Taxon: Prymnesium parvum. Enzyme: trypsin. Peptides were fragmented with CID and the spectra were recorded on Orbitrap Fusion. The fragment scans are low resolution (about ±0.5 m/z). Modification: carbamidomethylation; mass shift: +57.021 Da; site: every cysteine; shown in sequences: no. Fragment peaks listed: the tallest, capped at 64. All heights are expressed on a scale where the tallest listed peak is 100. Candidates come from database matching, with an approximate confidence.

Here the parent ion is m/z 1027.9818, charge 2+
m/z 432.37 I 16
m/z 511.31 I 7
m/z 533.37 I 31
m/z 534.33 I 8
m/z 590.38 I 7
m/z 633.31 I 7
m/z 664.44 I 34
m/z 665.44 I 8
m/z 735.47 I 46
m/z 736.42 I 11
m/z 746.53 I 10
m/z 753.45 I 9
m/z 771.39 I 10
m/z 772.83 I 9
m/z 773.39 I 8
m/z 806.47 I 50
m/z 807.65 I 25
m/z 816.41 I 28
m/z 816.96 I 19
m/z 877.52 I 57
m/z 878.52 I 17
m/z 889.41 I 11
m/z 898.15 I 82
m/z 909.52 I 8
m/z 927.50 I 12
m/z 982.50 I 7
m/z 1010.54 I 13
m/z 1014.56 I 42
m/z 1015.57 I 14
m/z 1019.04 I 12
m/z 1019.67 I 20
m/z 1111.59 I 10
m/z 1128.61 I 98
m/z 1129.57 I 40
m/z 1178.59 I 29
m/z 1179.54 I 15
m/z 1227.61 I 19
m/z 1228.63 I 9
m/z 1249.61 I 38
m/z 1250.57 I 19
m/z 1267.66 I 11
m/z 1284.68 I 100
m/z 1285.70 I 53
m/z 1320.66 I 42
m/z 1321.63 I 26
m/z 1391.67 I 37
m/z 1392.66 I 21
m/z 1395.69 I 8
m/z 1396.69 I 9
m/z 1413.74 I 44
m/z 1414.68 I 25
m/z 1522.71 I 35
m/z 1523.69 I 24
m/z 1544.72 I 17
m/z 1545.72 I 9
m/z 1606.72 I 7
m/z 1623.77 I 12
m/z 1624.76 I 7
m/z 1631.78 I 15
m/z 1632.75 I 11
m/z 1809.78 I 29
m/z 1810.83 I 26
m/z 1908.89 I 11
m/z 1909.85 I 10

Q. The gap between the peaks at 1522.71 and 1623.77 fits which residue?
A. Gap 101.06: threonine (T), residue mass 101.05.

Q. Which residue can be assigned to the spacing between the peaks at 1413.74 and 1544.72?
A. The gap is 130.98, which matches methionine (M), residue mass 131.04.

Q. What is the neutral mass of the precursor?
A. 2053.949 Da, obtained as 2 × (m/z − 1.00728).

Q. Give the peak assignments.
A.
1284.68  y13
1128.61  y11
898.15  y17^2+
877.52  y9
1285.70  y13 M+1
806.47  y8
735.47  y7
1413.74  y14
1320.66  b12
1014.56  y10
1129.57  y11 M+1
1249.61  b11
1391.67  b13
1522.71  b14
664.44  y6
533.37  y5
1178.59  b10
1809.78  b17
816.41  y16^2+
1810.83  b17 M+1
1321.63  b12 M+1
807.65  y8 M+1
1414.68  y14 M+1
1523.69  b14 M+1
1392.66  b13 M+1
1250.57  b11 M+1
1227.61  y12
878.52  y9 M+1
1544.72  y15
432.37  y4
1179.54  b10 M+1
1631.78  y16
1015.57  y10 M+1
1019.04  precursor-H2O^2+
927.50  b8
1623.77  b15
1267.66  y13-NH3
736.42  y7 M+1
1632.75  y16 M+1
1908.89  b18
1111.59  y11-NH3
771.39  b6
1909.85  b18 M+1
753.45  b6-H2O
1545.72  y15 M+1
1228.63  y12 M+1
772.83  y15^2+
1396.69  y14-NH3
665.44  y6 M+1
909.52  b8-H2O
534.33  y5 M+1
1395.69  y14-H2O
1606.72  b15-NH3
511.31  b4
1624.76  b15 M+1

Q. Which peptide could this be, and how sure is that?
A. FLYSMEGVNHAAAMTGEVK, 0.99